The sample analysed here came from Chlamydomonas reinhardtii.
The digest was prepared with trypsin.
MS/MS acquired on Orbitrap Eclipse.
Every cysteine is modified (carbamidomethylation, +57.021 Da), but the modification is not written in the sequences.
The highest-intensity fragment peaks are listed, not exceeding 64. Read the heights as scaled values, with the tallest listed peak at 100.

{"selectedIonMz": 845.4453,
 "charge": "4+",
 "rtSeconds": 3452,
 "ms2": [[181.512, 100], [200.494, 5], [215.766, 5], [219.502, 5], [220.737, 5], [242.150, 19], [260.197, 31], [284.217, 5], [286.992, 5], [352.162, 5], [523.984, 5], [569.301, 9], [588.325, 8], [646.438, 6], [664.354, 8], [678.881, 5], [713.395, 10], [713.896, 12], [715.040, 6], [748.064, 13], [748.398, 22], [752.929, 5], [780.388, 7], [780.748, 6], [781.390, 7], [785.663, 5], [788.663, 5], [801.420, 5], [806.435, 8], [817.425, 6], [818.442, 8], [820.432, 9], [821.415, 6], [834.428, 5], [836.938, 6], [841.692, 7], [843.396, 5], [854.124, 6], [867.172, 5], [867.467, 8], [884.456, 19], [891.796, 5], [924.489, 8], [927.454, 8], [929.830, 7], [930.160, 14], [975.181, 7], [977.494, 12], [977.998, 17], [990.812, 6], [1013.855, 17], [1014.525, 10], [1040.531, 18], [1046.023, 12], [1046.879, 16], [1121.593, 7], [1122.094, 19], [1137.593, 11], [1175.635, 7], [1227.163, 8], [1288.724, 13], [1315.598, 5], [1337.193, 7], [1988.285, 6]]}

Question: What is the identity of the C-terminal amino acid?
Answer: Lysine, written K.

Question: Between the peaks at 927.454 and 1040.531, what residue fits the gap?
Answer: With a residue mass of 113.084, leucine or isoleucine (L/I) matches the gap of 113.077.

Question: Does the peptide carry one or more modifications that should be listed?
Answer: Nope.

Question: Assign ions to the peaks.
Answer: y2 +IK at 260.197 | y8 at 780.388 | y9 +F at 927.454 | y10 +L at 1040.531 | y11 +P at 1137.593 | y11²⁺ at 569.301 | y16²⁺ at 884.456 | y17²⁺ +W at 977.494 | y18²⁺ +H at 1046.023 | y23²⁺ at 1337.193 | y23³⁺ at 891.796 | y25³⁺ +HI at 975.181 | b2 +LQ at 242.150 | b7 at 821.415 | b10 +LLQ at 1175.635 | b10²⁺ at 588.325 | b11 +I at 1288.724 | b12²⁺ +H at 713.395 | b13²⁺ +W at 806.435 | b17³⁺ at 715.040 | b18²⁺ +V at 1121.593 | b18³⁺ at 748.064 | int(VDH) at 352.162 | b12²⁺ 13C at 713.896 | b18³⁺ 13C at 748.398 | y17²⁺ 13C at 977.998

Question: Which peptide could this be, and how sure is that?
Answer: LQVDHIDLLQIHWPDRYVPLFGGGAYDIK
Posterior probability: 0.99

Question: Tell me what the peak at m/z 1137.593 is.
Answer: The m/z 1137.593 peak is y11, meaning the last 11 residues (PLFGGGAYDIK), charge 1+.

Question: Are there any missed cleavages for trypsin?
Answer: 1 left uncut: after R16.

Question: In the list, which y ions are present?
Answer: y2, y8, y9, y10, y11, y16, y17, y18, y23 and y25.

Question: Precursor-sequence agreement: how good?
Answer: Calculated m/z: 845.4463; error: -1.2 ppm.